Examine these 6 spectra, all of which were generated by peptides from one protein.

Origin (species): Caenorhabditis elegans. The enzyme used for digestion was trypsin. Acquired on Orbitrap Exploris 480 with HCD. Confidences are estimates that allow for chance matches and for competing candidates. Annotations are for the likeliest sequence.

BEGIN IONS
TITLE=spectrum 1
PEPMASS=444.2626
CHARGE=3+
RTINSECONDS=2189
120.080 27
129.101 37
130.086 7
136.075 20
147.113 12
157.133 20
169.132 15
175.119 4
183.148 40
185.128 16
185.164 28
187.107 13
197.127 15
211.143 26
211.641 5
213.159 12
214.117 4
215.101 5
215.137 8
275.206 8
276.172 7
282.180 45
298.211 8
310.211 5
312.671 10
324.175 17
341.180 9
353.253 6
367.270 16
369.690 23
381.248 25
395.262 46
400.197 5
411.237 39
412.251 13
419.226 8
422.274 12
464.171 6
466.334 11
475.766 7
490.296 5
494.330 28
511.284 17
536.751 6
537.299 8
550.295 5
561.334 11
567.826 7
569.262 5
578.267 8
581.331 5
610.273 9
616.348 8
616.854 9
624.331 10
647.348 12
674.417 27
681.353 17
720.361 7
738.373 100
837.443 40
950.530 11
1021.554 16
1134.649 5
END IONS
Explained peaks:
147.113	y1
275.206	y2
422.274	y3
211.641	y3++
537.299	y4
624.331	y5
312.671	y5++
681.353	y6
341.180	y6++
738.373	y7
369.690	y7++
837.443	y8
419.226	y8++
950.530	y9
475.766	y9++
1021.554	y10
511.284	y10++
1134.649	y11
567.826	y11++
616.348	y12++
411.237	y12+++
197.127	b2
310.211	b3
381.248	b4
494.330	b5
129.101	y1-H2O
130.086	y1-NH3
720.361	y7-H2O
169.132	a2
353.253	a4
466.334	a5
157.133	LA-CO internal
183.148	PL-CO internal
185.128	LA internal
185.164	IV-CO internal
211.143	PL internal
213.159	IV internal
214.117	VGG internal
282.180	PLA internal
298.211	LAI internal
395.262	PLAI internal
120.080	immonium F
616.854	y12++ iso1
Top hit: VPLAIVGGSDFKK (99%)

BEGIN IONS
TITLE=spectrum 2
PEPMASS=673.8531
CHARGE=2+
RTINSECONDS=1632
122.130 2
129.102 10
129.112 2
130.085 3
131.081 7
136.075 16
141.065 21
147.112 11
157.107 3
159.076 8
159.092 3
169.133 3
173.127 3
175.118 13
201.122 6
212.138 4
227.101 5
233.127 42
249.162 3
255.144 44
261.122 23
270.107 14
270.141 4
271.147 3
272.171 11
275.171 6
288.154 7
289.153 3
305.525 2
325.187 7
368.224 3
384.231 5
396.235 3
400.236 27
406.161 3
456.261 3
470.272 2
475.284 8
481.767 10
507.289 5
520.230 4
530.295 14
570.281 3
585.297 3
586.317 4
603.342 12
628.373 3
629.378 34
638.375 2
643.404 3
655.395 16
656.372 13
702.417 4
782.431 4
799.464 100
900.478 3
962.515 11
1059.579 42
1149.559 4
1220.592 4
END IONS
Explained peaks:
147.112	y1
275.171	y2
475.284	y4
603.342	y5
702.417	y6
799.464	y7
400.236	y7++
962.515	y8
481.767	y8++
1059.579	y9
530.295	y9++
159.076	b2
129.102	y1-H2O
130.085	y1-NH3
586.317	y5-NH3
782.431	y7-NH3
141.065	b2-H2O
270.107	b3-H2O
131.081	a2
173.127	SI-CO internal
201.122	SI internal
227.101	EP internal
233.127	PY-CO internal
261.122	PY internal
325.187	PVQ internal
585.297	PYPVQ internal
136.075	immonium Y
Top hit: GTEPYPVQSIQK (99%)

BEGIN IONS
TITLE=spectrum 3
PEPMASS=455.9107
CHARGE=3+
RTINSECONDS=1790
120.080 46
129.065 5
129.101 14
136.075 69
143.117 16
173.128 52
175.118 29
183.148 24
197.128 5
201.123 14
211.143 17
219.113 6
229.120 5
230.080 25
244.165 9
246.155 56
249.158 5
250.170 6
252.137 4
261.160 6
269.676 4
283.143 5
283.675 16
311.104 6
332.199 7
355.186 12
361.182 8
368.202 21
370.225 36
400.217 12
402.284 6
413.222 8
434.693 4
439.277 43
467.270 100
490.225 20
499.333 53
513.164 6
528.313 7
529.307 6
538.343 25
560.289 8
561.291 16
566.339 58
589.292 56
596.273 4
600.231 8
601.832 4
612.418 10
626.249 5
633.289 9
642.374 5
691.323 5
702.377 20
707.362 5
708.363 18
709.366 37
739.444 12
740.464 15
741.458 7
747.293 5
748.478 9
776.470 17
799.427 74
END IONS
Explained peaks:
175.118	y1
402.284	y3
499.333	y4
250.170	y4++
612.418	y5
740.464	y6
528.313	y9++
601.832	y10++
311.104	b2
513.164	b4
626.249	b5
136.075	immonium Y
Top hit: YM(ox)SDIQLPVKR (99%)

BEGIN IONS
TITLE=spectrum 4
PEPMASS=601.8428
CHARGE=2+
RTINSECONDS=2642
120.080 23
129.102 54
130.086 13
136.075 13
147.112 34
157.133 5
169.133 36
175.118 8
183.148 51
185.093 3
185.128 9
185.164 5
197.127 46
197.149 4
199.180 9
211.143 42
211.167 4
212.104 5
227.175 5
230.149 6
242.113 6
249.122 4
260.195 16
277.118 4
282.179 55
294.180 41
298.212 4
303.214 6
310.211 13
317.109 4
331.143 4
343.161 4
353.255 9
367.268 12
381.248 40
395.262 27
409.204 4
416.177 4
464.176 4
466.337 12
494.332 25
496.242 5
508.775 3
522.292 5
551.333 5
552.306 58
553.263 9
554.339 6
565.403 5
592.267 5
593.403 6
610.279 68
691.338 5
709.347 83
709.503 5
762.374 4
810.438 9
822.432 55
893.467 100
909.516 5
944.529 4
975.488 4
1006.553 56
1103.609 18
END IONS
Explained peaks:
147.112	y1
294.180	y2
409.204	y3
496.242	y4
553.263	y5
610.279	y6
709.347	y7
822.432	y8
893.467	y9
1006.553	y10
1103.609	y11
552.306	y11++
197.127	b2
310.211	b3
381.248	b4
494.332	b5
593.403	b6
129.102	y1-H2O
130.086	y1-NH3
592.267	y6-H2O
691.338	y7-H2O
169.133	a2
353.255	a4
466.337	a5
565.403	a6
157.133	LA-CO internal
183.148	PL-CO internal
185.128	LA internal
211.143	PL internal
282.179	PLA internal
298.212	LAI internal
317.109	GGSD internal
395.262	PLAI internal
120.080	immonium F
Top hit: VPLAIVGGSDFK (99%)

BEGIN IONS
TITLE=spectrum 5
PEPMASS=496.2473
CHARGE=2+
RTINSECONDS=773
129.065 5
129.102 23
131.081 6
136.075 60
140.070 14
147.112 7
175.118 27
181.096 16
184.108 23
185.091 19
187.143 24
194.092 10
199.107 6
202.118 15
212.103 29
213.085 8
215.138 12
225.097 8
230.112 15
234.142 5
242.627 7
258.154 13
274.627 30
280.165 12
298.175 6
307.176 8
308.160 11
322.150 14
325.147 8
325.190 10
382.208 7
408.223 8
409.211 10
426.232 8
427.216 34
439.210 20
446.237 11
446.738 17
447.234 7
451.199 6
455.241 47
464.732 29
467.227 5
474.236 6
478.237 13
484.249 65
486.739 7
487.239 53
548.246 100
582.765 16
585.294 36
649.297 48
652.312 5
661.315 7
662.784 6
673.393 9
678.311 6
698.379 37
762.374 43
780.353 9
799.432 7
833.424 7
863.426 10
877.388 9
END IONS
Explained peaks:
175.118	y1
322.150	y2
451.199	y3
548.246	y4
274.627	y4++
649.297	y5
325.147	y5++
762.374	y6
863.426	y7
230.112	b2
258.154	y2-CH4SO
484.249	y4-CH4SO
242.627	y4-CH4SO++
585.294	y5-CH4SO
698.379	y6-CH4SO
799.432	y7-CH4SO
212.103	b2-H2O
213.085	b2-NH3
325.190	b3-H2O
426.232	b4-H2O
427.216	b4-NH3
202.118	a2
487.239	prec-H2O++
Top hit: QTITPEM(ox)R (99%)

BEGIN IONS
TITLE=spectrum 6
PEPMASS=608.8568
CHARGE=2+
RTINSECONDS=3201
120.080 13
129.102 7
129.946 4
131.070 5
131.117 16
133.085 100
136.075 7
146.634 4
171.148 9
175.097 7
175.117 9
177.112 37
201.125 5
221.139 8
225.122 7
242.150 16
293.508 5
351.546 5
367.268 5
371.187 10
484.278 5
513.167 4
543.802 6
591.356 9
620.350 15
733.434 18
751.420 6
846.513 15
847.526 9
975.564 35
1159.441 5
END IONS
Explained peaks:
175.117	y1
620.350	y5
733.434	y6
846.513	y7
975.564	y8
242.150	b2
371.187	b3
484.278	b4
543.802	y9-NH3++
225.122	b2-NH3
120.080	immonium F
Top hit: LQELINFALR (99%)

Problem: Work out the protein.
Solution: Probable phosphomannomutase (F52B11.2, Q9XUE6).

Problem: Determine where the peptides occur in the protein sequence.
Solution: QTITPEMR (24-31), VPLAIVGGSDFK (41-52), VPLAIVGGSDFKK (41-53), GTEPYPVQSIQK (84-95), LQELINFALR (102-111), YMSDIQLPVKR (112-122).

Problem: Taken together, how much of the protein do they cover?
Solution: 21% coverage, from 54 of 254 residues.